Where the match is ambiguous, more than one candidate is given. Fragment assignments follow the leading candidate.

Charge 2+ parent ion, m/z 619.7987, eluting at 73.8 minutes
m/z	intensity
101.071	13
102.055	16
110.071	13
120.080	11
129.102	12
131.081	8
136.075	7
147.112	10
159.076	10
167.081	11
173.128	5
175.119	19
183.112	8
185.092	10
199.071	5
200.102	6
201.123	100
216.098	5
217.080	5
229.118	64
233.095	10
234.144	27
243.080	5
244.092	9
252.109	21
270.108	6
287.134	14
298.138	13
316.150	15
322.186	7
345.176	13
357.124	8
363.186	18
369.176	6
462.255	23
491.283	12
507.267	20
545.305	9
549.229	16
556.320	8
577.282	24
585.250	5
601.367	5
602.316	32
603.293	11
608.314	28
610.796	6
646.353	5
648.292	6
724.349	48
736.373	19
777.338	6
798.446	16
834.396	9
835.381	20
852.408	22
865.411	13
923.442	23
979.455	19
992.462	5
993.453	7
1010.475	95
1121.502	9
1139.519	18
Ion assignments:
* 147.112 = y1+ +K
* 234.144 = y2+ +S
* 363.186 = y3+ +E
* 462.255 = y4+ +V
* 577.282 = y5+ +D
* 724.349 = y6+ +F
* 852.408 = y7+ +Q
* 923.442 = y8+ +A
* 1010.475 = y9+ +S
* 1139.519 = y10+ +E
* 229.118 = b2+ +VE
* 316.150 = b3+ +S
* 777.338 = b7+
* 129.102 = y1-H2O+
* 345.176 = y3-H2O+
* 834.396 = y7-H2O+
* 835.381 = y7-NH3+
* 992.462 = y9-H2O+
* 993.453 = y9-NH3+
* 1121.502 = y10-H2O+
* 298.138 = b3-H2O+
* 369.176 = b4-H2O+
* 201.123 = a2+
* 610.796 = p-H2O++
* 131.081 = internal SA-CO
* 159.076 = internal SA
* 199.071 = internal ES-H2O
* 200.102 = internal AQ
* 217.080 = internal ES
* 287.134 = internal SAQ
* 101.071 = immonium Q
* 102.055 = immonium E
* 120.080 = immonium F
Candidate peptides:
#1 VESAQFDVESK - confident, 99%
Modifications: none
Chemical formula: C53H83N13O21
Precursor mass error: +0.2 ppm
Explained intensity: 65%
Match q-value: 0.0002
Organism: Vibrio cholerae
Order taken from the database: none

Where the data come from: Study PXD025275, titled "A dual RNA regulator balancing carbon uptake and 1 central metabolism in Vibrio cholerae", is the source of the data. The sample derives from Vibrio cholerae O1 biovar El Tor str. N16961. Sample conditions: material: cell lysate immunoprecipitate; genotype: wild type with SPA-tagged vcdP over-expression plasmid; treatment: anti-FLAG pull-down; medium: LB; time: mid-log phase. Enzyme used for proteolysis: trypsin. Run on Q Exactive Plus, fragmented with HCD.